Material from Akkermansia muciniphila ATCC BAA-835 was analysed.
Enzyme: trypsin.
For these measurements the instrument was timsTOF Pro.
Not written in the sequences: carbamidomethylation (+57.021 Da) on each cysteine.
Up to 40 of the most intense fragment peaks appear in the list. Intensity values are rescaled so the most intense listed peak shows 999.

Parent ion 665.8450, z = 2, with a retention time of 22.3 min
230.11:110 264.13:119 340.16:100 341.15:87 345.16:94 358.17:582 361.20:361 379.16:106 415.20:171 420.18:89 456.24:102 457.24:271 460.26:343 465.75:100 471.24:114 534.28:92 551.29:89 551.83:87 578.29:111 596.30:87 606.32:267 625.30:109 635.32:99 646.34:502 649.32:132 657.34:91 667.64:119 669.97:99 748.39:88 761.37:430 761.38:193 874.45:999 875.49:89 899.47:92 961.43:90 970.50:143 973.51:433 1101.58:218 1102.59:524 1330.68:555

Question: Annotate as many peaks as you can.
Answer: 361.20 (y2) | 460.26 (y3) | 646.34 (y4) | 761.37 (y5) | 874.45 (y6) | 973.51 (y7) | 1101.58 (y8) | 551.29 (y8++) | 230.11 (b2) | 358.17 (b3) | 457.24 (b4) | 970.50 (b8) | 606.32 (y9-H2O++) | 340.16 (b3-H2O) | 341.15 (b3-NH3) | 657.34 (prec-NH3++) | 1330.68 (prec) | 415.20 (internal LDW) | 456.24 (internal QVLD)

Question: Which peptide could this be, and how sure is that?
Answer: TQQVLDWVWR
Match confidence: firm
Other possibilities: none found

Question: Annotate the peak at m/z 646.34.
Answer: The ion observed at m/z 646.34 is y4. It represents the last 4 residues (WVWR), charge 1+.

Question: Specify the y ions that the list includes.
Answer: y2, y3, y4, y5, y6, y7 and y8.